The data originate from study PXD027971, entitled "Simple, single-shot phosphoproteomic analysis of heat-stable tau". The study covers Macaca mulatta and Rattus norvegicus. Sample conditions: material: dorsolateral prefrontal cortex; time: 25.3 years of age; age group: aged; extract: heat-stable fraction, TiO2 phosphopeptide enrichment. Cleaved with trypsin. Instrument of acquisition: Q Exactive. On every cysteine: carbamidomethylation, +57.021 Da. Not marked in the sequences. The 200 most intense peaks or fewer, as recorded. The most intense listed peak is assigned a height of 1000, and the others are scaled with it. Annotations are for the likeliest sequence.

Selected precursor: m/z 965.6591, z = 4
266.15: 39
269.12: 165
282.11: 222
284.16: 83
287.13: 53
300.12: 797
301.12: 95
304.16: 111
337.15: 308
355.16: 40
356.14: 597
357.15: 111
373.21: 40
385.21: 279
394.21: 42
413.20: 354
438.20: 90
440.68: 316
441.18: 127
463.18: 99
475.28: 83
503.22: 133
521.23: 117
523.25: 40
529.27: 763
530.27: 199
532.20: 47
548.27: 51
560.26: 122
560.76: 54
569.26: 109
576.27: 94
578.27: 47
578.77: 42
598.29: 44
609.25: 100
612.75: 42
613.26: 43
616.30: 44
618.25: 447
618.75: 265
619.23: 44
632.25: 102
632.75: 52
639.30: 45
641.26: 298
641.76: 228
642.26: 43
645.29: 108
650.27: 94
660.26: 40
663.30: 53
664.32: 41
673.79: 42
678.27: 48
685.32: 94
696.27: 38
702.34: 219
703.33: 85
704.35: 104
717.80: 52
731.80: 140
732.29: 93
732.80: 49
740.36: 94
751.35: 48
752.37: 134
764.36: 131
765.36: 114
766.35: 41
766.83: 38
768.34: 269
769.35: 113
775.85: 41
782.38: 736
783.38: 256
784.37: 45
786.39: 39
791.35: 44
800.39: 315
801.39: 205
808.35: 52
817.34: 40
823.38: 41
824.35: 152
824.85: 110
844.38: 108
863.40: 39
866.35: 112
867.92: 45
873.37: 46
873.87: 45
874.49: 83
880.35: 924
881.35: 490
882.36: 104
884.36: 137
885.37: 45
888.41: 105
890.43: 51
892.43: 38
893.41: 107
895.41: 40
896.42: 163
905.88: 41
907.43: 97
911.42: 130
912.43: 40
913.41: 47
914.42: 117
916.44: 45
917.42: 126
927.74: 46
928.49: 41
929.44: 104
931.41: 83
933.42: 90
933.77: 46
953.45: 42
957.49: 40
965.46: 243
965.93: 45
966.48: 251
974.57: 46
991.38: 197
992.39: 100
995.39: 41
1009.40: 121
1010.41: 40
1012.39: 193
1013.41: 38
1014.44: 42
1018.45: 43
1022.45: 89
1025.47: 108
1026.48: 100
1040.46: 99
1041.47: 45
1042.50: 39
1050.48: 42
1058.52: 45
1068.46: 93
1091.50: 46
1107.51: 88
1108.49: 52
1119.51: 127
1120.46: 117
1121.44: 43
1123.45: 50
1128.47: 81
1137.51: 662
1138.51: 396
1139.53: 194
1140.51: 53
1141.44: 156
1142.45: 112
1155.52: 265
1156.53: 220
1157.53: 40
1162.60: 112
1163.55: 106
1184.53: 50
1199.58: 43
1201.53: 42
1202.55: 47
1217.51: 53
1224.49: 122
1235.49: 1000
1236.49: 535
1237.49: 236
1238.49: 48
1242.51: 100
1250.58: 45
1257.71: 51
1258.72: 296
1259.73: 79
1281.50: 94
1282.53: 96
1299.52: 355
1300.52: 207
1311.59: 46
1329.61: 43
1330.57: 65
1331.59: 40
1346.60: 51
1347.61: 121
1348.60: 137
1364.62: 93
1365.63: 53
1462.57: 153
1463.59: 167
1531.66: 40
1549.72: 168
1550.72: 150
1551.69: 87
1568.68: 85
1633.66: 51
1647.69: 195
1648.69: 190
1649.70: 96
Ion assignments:
m/z 304.16: y2 +ER
m/z 529.27: y4 +PQ
m/z 696.27: y5 +S(ph)
m/z 880.35: y7 +PS
m/z 440.68: y7²⁺
m/z 1009.40: y8 +E
m/z 1235.49: y10 +PE
m/z 618.25: y10²⁺
m/z 1348.60: y11 +L
m/z 1463.59: y12 +D
m/z 732.29: y12²⁺
m/z 1647.69: y14 +PS
m/z 824.35: y14²⁺
m/z 905.88: y15²⁺ +Y
m/z 355.16: b3 +EPQ
m/z 884.36: b8
m/z 1012.39: b9 +Q
m/z 1141.44: b10 +E
m/z 1242.51: b11 +T
m/z 1299.52: b12 +G
m/z 1462.57: b13 +Y
m/z 287.13: y2-NH3
m/z 598.29: y5-H3PO4
m/z 678.27: y5-H2O
m/z 685.32: y6-H3PO4
m/z 782.38: y7-H3PO4
m/z 911.42: y8-H3PO4
m/z 991.38: y8-H2O
m/z 1040.46: y9-H3PO4
m/z 1137.51: y10-H3PO4
m/z 569.26: y10-H3PO4²⁺
m/z 609.25: y10-H2O²⁺
m/z 1250.58: y11-H3PO4
m/z 1330.57: y11-H2O
m/z 766.83: y13-H2O²⁺
m/z 1549.72: y14-H3PO4
m/z 337.15: b3-H2O
m/z 521.23: b5-H3PO4
m/z 786.39: b8-H3PO4
m/z 866.35: b8-H2O
m/z 914.42: b9-H3PO4
m/z 995.39: b9-NH3
m/z 1123.45: b10-H2O
m/z 1224.49: b11-H2O
m/z 1201.53: b12-H3PO4
m/z 1281.50: b12-H2O
m/z 1364.62: b13-H3PO4
m/z 1633.66: b15-NH3
m/z 266.15: int. PPA
m/z 282.11: int. PSD-H2O
m/z 300.12: int. PSD
m/z 356.14: int. PEE
m/z 373.21: int. STLA
m/z 394.21: int. PPAQ
m/z 413.20: int. PSDL
m/z 463.18: int. YPSD
m/z 523.25: int. PPAQE
m/z 639.30: int. PSDLPE
m/z 301.12: int. PSD isotope
m/z 357.15: int. PEE isotope
m/z 441.18: y7²⁺ isotope
m/z 530.27: y4 isotope
m/z 618.75: y10²⁺ isotope
m/z 732.80: y12²⁺ isotope
m/z 783.38: y7-H3PO4 isotope
m/z 824.85: y14²⁺ isotope
m/z 881.35: y7 isotope
m/z 882.36: y7 2nd isotope
m/z 912.43: y8-H3PO4 isotope
m/z 1041.47: y9-H3PO4 isotope
m/z 1138.51: y10-H3PO4 isotope
m/z 1142.45: b10 isotope
m/z 1202.55: b12-H3PO4 isotope
m/z 1236.49: y10 isotope
m/z 1237.49: y10 2nd isotope
m/z 1238.49: y10 3rd isotope
m/z 1300.52: b12 isotope
m/z 1331.59: y11-H2O isotope
m/z 1365.63: b13-H3PO4 isotope
m/z 1550.72: y14-H3PO4 isotope
m/z 1648.69: y14 isotope
m/z 1649.70: y14 2nd isotope
Best candidate: EPQPS(ph)PPAQETGYSTLAQSYPSDLPEEPSS(ph)PQER (prob. 0.80); EPQPS(ph)PPAQETGYSTLAQSYPSDLPEEPS(ph)SPQER (prob. 0.15)
The peaks do not settle the modification site.
Measured neutral mass: 3858.607 Da